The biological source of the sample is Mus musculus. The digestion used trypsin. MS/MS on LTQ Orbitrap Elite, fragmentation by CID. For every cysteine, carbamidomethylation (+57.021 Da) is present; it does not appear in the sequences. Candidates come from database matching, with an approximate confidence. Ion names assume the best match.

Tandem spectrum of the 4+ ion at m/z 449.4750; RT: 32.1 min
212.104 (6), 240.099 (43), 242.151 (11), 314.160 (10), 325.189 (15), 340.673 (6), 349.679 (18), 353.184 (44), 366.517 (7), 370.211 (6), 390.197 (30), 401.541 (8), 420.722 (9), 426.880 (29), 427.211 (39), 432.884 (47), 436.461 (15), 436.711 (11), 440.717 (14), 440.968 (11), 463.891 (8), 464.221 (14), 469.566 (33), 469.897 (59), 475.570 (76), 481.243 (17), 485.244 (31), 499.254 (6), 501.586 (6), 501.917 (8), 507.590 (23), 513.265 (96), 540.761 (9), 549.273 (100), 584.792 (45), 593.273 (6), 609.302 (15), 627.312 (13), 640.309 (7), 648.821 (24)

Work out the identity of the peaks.
420.722 is y7²⁺, 485.244 is y8²⁺, 549.273 is y9²⁺, 366.517 is y9³⁺, 584.792 is y10²⁺, 390.197 is y10³⁺, 648.821 is y11²⁺, 432.884 is y11³⁺, 475.570 is y12³⁺, 513.265 is y13³⁺, 499.254 is b4, 627.312 is b5, 540.761 is y9-NH3²⁺, 640.309 is y11-NH3²⁺, 240.099 is b2-H2O, 353.184 is b3-H2O, 481.243 is b4-H2O, 609.302 is b5-H2O, 242.151 is int. QL, 370.211 is int. QLQ

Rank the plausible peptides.
  EQLQQAQEERDGHVK (confident)